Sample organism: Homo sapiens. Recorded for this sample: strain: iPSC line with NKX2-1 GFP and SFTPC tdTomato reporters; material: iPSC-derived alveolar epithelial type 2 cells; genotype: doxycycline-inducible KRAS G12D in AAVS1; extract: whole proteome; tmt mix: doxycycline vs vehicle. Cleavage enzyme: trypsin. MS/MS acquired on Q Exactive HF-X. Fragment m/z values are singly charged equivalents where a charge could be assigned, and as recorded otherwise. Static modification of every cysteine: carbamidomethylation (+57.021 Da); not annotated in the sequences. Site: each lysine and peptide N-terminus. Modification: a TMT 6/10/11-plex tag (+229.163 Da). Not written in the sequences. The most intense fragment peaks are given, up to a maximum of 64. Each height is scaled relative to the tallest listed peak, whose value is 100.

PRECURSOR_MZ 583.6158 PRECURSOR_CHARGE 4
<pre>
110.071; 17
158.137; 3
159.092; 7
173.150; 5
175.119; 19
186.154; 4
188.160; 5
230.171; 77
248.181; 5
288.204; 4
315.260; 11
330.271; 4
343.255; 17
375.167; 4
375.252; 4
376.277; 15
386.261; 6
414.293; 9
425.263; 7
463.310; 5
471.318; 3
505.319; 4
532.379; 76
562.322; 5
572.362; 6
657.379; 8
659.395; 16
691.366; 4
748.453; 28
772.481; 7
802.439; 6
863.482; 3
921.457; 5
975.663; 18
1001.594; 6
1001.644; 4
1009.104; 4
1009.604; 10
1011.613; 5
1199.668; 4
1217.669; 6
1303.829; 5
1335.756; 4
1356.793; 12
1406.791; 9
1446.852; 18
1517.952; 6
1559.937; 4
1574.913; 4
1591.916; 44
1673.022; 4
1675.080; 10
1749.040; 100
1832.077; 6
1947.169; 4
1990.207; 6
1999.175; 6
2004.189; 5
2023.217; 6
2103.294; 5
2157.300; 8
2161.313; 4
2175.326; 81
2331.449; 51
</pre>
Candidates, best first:
- IAQDKLNDIKEK	90%
Mods: only the fixed ones
Molecular formula: C93[13C]16H187N21[15N]4O29
Monoisotopic mass: 2330.4345 Da
Precursor mass error: -0.2 ppm
Matched intensity: 27%
Bonds covered: 6 of 11
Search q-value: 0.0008
Neutral mass: 2330.434 Da
Residues the ladder does not order: Q3-D4, K5-D8, I9-K10
Peak assignments:
230.171 → cleaved tag
2331.449 → p
975.663 → y4
343.255 → b1
376.277 → y1
1356.793 → b8
315.260 → a1
1675.080 → y8
414.293 → b2
657.379 → b4
505.319 → y2